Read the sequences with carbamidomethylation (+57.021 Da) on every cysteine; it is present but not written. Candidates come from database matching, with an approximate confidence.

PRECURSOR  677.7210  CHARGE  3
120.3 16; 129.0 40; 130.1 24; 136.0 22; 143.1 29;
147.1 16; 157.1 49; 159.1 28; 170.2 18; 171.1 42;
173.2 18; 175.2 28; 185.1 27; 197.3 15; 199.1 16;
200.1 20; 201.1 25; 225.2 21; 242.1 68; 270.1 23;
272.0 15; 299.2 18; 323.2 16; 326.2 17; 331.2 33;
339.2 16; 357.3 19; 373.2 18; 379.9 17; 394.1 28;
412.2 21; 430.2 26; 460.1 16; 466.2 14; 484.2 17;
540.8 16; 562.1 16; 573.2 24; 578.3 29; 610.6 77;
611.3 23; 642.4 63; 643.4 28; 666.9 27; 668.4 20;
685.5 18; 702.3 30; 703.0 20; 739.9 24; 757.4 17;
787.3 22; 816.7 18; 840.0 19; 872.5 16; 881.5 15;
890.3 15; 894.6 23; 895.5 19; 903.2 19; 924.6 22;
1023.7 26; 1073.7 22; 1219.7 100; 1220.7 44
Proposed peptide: VGLSTAVALPVEHDPITLAK (99%)
Modifications: none; Monoisotopic mass: 2030.1412 Da; Mass error: -0.0 ppm; Explained intensity: 47%; Bonds covered: 13 of 19; Protein: Luciferase-like domain-containing protein (MSMEG_5520, A0R3L9); Organism: Mycolicibacterium smegmatis; Observed mass: 2030.141 Da
Peak identities:
mz,ion
129.0,a2 or y1-H2O
147.1,y1
157.1,b2
200.1,y2-H2O
201.1,y2-NH3
242.1,a3
270.1,b3
331.2,y3
339.2,b4-H2O
357.3,b4
562.1,y10^2+
610.6,y11^2+
642.4,y6
643.4,y6 M+1
666.9,y12^2+
702.3,y13^2+
757.4,y7
881.5,y17^2+
894.6,y8
1023.7,y9
1219.7,y11
1220.7,y11 M+1

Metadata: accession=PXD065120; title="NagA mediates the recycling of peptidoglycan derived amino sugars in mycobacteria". The sample was obtained from Mycolicibacterium smegmatis. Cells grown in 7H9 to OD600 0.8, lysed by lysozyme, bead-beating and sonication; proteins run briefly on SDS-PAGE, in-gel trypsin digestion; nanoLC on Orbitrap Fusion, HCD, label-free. Recorded for this sample: material: whole cells; medium: Middlebrook 7H9; time: mid-exponential phase (OD600 0.8); genotype: nagA deletion mutant. The peptides result from digestion with trypsin. Instrument | Orbitrap Fusion. MS2 resolution: low (0.5 m/z tolerance).